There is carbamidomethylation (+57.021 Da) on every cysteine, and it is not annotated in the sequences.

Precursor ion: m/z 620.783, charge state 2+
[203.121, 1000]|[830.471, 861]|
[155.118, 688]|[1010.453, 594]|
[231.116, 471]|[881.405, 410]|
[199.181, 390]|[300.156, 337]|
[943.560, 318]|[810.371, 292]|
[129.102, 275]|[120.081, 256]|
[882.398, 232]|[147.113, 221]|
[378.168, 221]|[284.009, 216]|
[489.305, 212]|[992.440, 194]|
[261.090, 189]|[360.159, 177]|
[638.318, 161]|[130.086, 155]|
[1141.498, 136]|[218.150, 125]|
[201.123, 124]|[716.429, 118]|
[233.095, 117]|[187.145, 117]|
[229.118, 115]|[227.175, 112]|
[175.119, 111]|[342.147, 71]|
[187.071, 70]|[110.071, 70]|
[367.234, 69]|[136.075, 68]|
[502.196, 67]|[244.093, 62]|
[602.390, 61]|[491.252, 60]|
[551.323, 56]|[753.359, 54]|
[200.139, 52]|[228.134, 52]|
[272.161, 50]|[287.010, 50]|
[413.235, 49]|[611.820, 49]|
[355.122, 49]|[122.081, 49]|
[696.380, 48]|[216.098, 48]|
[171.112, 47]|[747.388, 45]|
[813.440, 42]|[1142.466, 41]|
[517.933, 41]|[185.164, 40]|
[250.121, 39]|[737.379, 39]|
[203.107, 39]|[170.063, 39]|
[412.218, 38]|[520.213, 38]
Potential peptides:
- VMEAGDFICKA	0.90
Molecular formula: C53H85N13O17S2
Bonds covered: 6 of 10
Organism: Homo sapiens
Observed mass: 1239.551 Da
Residues whose order the peaks leave open: D6-C9, K10-A11
Annotated peaks: 120.08 F immonium, 200.14 y(2)-H2O+, 201.12 y(2)-NH3+, 203.12 a(2)+, 218.15 y(2)+, 231.12 b(2)+, 244.09 int(AGD), 342.15 b(3)-H2O+, 360.16 b(3)+, 753.36 y(6)+, 810.37 y(7)+, 881.41 y(8)+, 992.44 y(9)-H2O+, 1010.45 y(9)+, 1141.50 y(10)+

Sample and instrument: The sample was sourced from Homo sapiens. These are HCD spectra.